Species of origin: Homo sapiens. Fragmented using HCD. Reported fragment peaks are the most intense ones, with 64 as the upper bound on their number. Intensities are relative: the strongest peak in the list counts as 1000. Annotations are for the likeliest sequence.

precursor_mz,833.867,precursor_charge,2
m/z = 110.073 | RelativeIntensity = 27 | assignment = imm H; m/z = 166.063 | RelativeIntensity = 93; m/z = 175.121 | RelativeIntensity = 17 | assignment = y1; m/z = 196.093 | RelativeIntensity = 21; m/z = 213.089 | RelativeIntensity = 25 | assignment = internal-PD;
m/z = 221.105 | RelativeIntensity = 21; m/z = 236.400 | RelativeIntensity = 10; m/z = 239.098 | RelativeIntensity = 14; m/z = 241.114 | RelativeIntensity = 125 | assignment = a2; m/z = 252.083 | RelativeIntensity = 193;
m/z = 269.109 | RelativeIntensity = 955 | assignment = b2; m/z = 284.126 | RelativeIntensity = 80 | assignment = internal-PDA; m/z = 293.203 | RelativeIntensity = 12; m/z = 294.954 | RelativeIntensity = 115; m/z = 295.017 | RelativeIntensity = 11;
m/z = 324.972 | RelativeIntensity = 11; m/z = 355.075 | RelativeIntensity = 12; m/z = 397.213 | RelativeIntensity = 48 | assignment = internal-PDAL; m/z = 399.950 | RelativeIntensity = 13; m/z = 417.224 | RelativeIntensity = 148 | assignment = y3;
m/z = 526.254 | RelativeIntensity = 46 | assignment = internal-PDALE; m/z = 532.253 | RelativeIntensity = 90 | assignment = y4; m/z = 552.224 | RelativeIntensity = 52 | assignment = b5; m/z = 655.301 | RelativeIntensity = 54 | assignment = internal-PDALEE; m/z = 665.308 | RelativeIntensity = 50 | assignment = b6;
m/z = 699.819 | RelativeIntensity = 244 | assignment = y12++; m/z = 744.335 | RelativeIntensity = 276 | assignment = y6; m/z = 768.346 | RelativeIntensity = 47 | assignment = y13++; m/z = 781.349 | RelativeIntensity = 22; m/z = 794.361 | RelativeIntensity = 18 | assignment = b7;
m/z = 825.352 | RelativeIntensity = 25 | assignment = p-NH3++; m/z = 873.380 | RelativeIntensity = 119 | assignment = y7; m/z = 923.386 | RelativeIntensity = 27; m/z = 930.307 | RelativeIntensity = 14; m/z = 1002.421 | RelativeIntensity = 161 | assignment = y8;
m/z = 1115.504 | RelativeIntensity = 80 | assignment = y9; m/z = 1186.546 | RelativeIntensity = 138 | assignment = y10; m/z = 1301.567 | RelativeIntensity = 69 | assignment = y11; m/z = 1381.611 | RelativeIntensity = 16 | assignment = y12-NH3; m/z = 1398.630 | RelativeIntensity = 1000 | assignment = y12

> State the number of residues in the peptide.
14 residues in total.

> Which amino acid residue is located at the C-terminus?
Arginine, symbol R.

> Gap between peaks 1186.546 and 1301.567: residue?
Between the peaks lies a gap of 115.021, matching aspartate (D), for which the residue mass is 115.027.

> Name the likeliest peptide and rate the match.
* MHPDALEEPDDQNR - 0.99

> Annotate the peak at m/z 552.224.
It is b5 at m/z 552.224: the first 5 residues (MHPDA), charge 1+.

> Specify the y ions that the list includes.
y1, y3, y4, y6, y7, y8, y9, y10, y11, y12 and y13.

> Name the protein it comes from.
Low affinity immunoglobulin gamma Fc region receptor II-b (FCGR2B, P31994), residues 296 to 309.